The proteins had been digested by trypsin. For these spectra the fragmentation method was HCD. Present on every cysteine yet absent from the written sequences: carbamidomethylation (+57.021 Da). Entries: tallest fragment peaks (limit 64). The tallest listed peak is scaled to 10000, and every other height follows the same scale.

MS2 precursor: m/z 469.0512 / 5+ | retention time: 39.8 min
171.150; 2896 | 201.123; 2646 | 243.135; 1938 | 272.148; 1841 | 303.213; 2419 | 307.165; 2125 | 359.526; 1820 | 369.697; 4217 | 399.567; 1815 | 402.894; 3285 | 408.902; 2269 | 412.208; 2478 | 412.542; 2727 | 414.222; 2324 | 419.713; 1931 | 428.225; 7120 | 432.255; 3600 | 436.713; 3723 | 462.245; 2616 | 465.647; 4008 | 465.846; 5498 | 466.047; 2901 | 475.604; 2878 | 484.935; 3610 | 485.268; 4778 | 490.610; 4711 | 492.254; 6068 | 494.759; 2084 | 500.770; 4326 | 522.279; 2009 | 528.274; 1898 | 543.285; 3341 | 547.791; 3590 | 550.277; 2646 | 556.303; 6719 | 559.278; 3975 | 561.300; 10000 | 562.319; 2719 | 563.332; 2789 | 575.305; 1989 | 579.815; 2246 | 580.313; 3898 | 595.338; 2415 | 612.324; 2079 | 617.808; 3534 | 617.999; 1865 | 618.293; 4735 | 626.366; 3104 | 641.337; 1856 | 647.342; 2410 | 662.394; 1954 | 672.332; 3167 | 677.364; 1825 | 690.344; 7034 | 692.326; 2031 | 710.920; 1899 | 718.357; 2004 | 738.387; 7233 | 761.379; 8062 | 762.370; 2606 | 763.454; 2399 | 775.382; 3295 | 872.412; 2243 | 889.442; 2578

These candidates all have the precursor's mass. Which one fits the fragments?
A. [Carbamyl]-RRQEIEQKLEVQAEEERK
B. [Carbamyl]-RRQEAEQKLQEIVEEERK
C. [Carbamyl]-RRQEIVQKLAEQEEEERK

Chosen: A ([Carbamyl]-RRQEIEQKLEVQAEEERK).

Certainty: 99%
Labelled peaks: 303.213 y2; 432.255 y3; 561.300 y4; 690.344 y5; 761.379 y6; 889.442 y7; 494.759 y8++; 559.278 y9++; 307.165 b4++; 428.225 b6++; 492.254 b7++; 556.303 b8++; 408.902 b9+++; 677.364 b10++; 484.935 b11+++; 543.285 y4-H2O; 272.148 y4-H2O++; 672.332 y5-H2O; 872.412 y7-NH3; 436.713 y7-NH3++; 550.277 y9-H2O++; 419.713 b6-NH3++; 547.791 b8-NH3++; 465.647 precursor-NH3^5; 243.135 int EI; 465.846 precursor-NH3^5 isotope; 466.047 precursor-NH3^5 2nd isotope; 485.268 b11+++ isotope